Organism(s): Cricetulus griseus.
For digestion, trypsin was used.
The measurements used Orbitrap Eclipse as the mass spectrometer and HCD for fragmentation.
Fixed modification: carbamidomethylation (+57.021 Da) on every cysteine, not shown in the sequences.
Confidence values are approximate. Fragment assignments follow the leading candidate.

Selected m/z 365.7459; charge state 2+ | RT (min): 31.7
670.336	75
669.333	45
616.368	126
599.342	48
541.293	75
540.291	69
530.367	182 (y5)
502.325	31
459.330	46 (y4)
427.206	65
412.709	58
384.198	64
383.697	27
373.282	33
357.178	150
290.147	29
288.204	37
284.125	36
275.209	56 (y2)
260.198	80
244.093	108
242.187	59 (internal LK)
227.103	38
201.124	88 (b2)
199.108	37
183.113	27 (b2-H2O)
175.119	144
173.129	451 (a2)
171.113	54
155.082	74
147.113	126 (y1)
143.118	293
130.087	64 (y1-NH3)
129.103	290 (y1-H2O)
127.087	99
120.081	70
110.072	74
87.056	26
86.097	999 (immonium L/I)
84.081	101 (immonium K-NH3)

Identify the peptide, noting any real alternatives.
SLAALKK (confidence 98%)

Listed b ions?
b2.

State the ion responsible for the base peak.
m/z 86.097: immonium L/I, the immonium ion of leucine or isoleucine.

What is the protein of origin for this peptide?
Histone H2A type 1 (I79_008702, G3HDT6), residues 170 to 176; number of other genes with the same peptide: 13.

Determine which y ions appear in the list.
y1, y2, y4 and y5.